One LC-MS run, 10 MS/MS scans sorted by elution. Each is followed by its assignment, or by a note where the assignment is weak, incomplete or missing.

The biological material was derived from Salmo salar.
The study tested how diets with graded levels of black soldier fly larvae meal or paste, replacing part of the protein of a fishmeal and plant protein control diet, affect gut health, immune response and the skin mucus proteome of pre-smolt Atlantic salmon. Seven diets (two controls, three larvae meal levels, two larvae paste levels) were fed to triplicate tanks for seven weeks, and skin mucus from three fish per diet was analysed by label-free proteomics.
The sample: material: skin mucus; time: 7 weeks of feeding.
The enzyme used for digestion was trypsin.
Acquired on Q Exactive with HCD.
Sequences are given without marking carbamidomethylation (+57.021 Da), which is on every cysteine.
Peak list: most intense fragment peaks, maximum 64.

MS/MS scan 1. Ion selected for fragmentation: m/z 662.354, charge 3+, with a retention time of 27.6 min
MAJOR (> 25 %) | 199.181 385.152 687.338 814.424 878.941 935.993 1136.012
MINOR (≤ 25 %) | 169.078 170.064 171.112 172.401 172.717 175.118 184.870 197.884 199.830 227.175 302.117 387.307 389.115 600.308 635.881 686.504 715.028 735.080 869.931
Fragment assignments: {"y1 +R": 175.118, "y6": 600.308, "y7 +S": 687.338, "y15^2": 814.424, "y16^2 +E": 878.941, "b2 +LL": 227.175, "y16-H2O^2": 869.931, "a2": 199.181}
Best match: LLEGEEDRLKLSPSPSGR selected as M+2 [highly likely]
Molecular formula: C84H143N25O30 | Theoretical neutral mass: 1982.0433 Da | Intensity explained: 51%

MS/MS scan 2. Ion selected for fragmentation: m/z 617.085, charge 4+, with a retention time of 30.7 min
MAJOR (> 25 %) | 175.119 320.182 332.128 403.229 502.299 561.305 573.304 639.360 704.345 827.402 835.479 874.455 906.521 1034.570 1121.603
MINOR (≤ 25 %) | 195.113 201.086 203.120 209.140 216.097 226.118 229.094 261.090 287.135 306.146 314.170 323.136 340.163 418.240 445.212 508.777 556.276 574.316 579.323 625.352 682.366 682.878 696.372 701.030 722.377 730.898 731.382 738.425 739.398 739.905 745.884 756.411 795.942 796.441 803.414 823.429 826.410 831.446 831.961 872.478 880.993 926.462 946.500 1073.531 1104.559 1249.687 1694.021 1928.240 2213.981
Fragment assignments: {"y1 +R": 175.119, "y3 +VE": 403.229, "y4 +V": 502.299, "y5 +H": 639.360, "y5^2": 320.182, "y6 +V": 738.425, "y7 +P": 835.479, "y7^2": 418.240, "y8 +A": 906.521, "y9 +Q": 1034.570, "y10 +S": 1121.603, "y10^2": 561.305, "y11 +K": 1249.687, "y11^2": 625.352, "y12^2 +N": 682.366, "y13^2 +N": 739.398, "y14^2 +L": 795.942, "y15^2 +A": 831.446, "y16^2 +V": 880.993, "y17^2 +M": 946.500, "b5": 573.304, "b6 +M": 704.345, "b7 +V": 803.414, "b8 +A": 874.455, "y2-NH3": 287.135, "y9-H2O^2": 508.777, "y10-NH3": 1104.559, "y16-NH3^2": 872.478, "b5-NH3": 556.276, "int(EA)": 201.086, "int(SQ)": 216.097, "int(NN)": 229.094, "int(ME)": 261.090, "int(EAL)": 314.170, "int(MEA)": 332.128, "int(MEAL)": 445.212, "y13^2+i": 739.905, "y14^2+i": 796.441}
Best match: KMEALMVALNNKSQAPVHVVER selected as M+1 [almost certain]
Molecular formula: C106H182N32O31S2 | Theoretical neutral mass: 2463.3090 Da | Intensity explained: 80%

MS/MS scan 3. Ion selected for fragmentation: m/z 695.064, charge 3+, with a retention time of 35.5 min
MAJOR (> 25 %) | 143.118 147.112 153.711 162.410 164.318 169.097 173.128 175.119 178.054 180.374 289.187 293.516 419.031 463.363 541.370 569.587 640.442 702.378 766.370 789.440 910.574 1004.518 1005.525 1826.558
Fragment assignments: {"y1 +K": 147.112, "y3 +AA": 289.187, "y9": 1004.518, "b5": 541.370, "b6 +V": 640.442, "b9 +VGN": 910.574, "a2": 173.128, "int(PA)": 169.097, "y9+i": 1005.525}
Best match: TVKVLVVGNPANTNCLIAAK selected as M+1 [highly likely]
Molecular formula: C91H160N26O27S | Theoretical neutral mass: 2081.1667 Da | Intensity explained: 48%

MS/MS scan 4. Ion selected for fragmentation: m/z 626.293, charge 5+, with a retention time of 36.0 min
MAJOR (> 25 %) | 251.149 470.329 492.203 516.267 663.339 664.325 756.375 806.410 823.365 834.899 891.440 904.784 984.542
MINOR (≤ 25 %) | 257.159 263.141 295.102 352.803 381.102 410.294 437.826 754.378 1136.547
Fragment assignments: {"y4": 516.267, "y5 +F": 663.339, "y6 +C": 823.365, "y7^2 +C": 492.203, "b13^2": 756.375, "b16^2 +VNG": 891.440}
Best match: IAHRGPDAFRFENVNGFTNCCFGFHR selected as M+1 [about even]

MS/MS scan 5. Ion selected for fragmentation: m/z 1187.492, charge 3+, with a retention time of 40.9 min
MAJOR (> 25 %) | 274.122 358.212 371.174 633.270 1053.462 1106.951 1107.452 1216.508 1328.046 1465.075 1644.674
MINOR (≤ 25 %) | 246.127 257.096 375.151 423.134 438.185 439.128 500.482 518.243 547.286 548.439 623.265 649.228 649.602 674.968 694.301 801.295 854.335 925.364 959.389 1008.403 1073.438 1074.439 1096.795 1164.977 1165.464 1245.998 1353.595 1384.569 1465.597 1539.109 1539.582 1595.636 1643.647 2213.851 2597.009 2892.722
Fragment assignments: {"y3 +CMK": 438.185, "y6 +GAQ": 694.301, "y7 +C": 854.335, "y8 +A": 925.364, "y9 +K": 1053.462, "y10 +Y": 1216.508, "y11 +H": 1353.595, "y18^2": 1106.951, "y20^2 +YN[Deamidated]": 1245.998, "y23^2 +CDY": 1465.075, "y26^2 +PLF": 1643.647, "b2 +IC": 274.122, "b3 +P": 371.174, "a2": 246.127, "int(PLF)": 358.212, "int(FCD)": 423.134, "int(CDY)": 439.128, "int(CPLF)": 518.243, "int(PLFCD)": 633.270, "y18^2+i": 1107.452}
Best match: ICPLFCDYYN[Deamidated]PTGECEWHYKACGAQCMK selected as M+1 [about even]; alternatively ICPLFCDYYNPTGECEWHYKACGAQCMK selected as M+2 [less likely]
The extra dalton could be deamidation or an isotope peak.

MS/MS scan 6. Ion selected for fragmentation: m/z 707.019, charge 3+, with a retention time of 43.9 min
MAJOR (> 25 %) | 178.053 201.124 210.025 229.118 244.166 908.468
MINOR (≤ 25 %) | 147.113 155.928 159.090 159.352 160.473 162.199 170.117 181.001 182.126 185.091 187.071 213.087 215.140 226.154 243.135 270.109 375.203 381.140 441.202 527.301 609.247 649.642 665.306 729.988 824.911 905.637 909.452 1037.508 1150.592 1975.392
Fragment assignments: {"y1 +K": 147.113, "y2 +P": 244.166, "y3 +M": 375.203, "y9": 908.468, "y10 +E": 1037.508, "y11 +I": 1150.592, "b2 +VE": 229.118, "y2-H2O": 226.154, "a2": 201.124, "int(PD-CO)": 185.091, "int(EG)": 187.071, "int(PD)": 213.087, "int(EI-CO)": 215.140, "int(EI)": 243.135, "int(GPD)": 270.109}
Best match: VEIEGPDLDIEGSGGFKMPK selected as M+1 [highly likely]
Molecular formula: C93H148N22O32S | Theoretical neutral mass: 2117.0351 Da | Intensity explained: 57%

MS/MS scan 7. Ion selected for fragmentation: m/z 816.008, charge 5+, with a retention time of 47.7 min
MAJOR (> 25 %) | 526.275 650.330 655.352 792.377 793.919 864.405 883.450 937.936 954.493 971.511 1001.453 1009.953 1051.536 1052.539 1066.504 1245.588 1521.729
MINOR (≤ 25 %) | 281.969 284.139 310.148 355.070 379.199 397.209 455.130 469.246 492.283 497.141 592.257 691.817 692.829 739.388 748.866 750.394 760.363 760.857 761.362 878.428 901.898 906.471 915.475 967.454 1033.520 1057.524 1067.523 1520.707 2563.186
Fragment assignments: {"y3 +MTK": 379.199, "y4 +L": 492.283, "y5 +Y": 655.352, "y7 +DL": 883.450, "y8 +A": 954.493, "y9 +P": 1051.536, "y9^2": 526.275, "y17^2": 971.511, "b9": 1001.453, "b11 +LM": 1245.588, "b12^2 +H": 691.817, "b16^2": 937.936, "b18^2 +SG": 1009.953, "b19^2 +I": 1066.504, "y8-NH3^2": 469.246, "y9-H2O": 1033.520, "y16-NH3^2": 906.471, "b15-H2O^2": 864.405, "int(PW)": 284.139, "int(THA)": 310.148, "int(PADL)": 397.209, "y9+i": 1052.539}
Best match: KAPWSMDANLMHISYESGILENPKTHAPADLYLMTK selected as M+3 [highly likely]
Molecular formula: C182H282N46O54S3 | Theoretical neutral mass: 4071.9897 Da | Intensity explained: 63%

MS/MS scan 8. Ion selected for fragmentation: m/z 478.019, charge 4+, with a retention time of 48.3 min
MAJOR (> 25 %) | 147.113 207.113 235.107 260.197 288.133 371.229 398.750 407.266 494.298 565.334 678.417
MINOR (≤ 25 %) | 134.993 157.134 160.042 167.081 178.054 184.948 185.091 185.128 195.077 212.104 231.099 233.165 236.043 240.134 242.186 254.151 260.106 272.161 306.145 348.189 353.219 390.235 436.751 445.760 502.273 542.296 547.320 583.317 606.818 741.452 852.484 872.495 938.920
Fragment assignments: {"y1 +K": 147.113, "y2 +L": 260.197, "y3 +F": 407.266, "y4 +S": 494.298, "y5 +A": 565.334, "y6 +L": 678.417, "b3 +KEL": 371.229, "b6 +KEL": 741.452, "b7 +M": 872.495, "b7^2": 436.751, "y2-H2O": 242.186, "y3-NH3": 390.235, "y5-H2O": 547.320, "b2-H2O": 240.134, "b3-H2O": 353.219, "b9-H2O^2": 542.296, "b10-H2O^2": 606.818, "int(LA-CO)": 157.134, "int(LA)": 185.128, "int(SF-CO)": 207.113, "int(TE)": 231.099, "int(SF)": 235.107, "int(LAS-H2O)": 254.151, "int(MQ)": 260.106, "int(LAS)": 272.161, "int(ASF-H2O)": 288.133, "int(ASF)": 306.145, "int(KELM)": 502.273}
Best match: KELKELMQTELASFLK selected as M+1 [almost certain]
Molecular formula: C86H146N20O26S | Theoretical neutral mass: 1907.0438 Da | Intensity explained: 83%

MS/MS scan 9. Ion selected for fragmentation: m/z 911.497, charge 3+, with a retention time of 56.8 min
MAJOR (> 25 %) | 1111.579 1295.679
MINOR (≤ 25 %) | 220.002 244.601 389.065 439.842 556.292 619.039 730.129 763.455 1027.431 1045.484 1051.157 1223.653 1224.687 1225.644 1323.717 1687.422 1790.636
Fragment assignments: {"y6": 763.455, "y12": 1295.679, "b10": 1111.579, "b10^2": 556.292}
Best match: NILERLDAGEIVIGDGGFVFALEKR selected as M+1 [about even]

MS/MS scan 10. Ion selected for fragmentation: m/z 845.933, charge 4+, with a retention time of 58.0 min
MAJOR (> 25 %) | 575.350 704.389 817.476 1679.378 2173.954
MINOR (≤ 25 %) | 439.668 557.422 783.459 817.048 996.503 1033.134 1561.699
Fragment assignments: {"y5": 575.350, "y6 +E": 704.389, "y7 +I": 817.476, "b23^3": 817.048}
Best match: TPSQLDAYELKEAIKGAGTDEACLIEILSSR selected as M+2 [about even]